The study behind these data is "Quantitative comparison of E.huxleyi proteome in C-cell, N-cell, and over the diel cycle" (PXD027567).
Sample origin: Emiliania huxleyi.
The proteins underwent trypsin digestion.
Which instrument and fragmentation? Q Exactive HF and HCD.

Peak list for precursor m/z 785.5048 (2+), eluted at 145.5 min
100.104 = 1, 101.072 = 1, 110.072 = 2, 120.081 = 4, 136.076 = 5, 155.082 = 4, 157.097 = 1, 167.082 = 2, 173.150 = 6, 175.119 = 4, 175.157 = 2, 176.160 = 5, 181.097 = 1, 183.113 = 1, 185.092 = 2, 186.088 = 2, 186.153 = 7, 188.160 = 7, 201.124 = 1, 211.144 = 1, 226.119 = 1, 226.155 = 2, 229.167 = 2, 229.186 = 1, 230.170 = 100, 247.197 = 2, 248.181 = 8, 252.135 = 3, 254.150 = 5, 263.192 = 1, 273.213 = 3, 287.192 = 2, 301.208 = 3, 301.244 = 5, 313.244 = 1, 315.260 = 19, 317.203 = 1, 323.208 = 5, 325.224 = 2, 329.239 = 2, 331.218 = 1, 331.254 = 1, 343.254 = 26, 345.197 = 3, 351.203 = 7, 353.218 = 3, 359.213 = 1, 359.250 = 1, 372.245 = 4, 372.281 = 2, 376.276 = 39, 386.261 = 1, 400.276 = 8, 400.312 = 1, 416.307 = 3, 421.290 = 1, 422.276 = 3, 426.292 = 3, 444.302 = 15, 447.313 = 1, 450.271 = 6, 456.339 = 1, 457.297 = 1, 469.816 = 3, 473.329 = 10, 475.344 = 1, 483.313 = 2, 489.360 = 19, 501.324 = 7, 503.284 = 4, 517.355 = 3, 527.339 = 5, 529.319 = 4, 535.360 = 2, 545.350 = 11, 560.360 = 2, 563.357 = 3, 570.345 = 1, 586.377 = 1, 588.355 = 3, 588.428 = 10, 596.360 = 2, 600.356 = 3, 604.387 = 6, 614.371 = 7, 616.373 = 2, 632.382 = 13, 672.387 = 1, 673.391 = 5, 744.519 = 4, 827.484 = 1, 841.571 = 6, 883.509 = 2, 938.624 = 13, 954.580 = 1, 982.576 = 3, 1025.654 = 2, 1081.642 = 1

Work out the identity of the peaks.
376.28 = y1 +K(+229.16) | 489.36 = y2 +I | 588.43 = y3 +V | 744.52 = y5 +GV | 841.57 = y6 +P | 421.29 = y6²⁺ | 938.62 = y7 +P | 469.82 = y7²⁺ | 1025.65 = y8 +S | 343.25 = b1 +(+229.16)-L | 444.30 = b2 +T | 545.35 = b3 +T | 632.38 = b4 +S | 883.51 = b7 +PPG | 982.58 = b8 +V | 1081.64 = b9 +V | 359.25 = y1-NH3 | 426.29 = b2-H2O | 527.34 = b3-H2O | 315.26 = a1 | 416.31 = a2 | 517.36 = a3 | 604.39 = a4 | 954.58 = a8 | 252.14 = int PPG | 254.15 = int PGV | 351.20 = int PPGV | 353.22 = int PGVV | 450.27 = int PPGVV | 563.36 = int PPGVVI | 230.17 = intact tag

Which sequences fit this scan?
  (+229.16)-LTTSPPGVVIK(+229.16)	almost certain, 99%

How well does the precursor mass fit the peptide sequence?
The theoretical m/z is 785.5026, which gives an error of +2.8 ppm.

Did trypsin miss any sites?
Count: 0.

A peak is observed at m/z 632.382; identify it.
At m/z 632.382 the ion is b4, which denotes the first 4 residues (LTTS), charge 1+.

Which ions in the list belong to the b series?
b1, b2, b3, b4, b7, b8 and b9.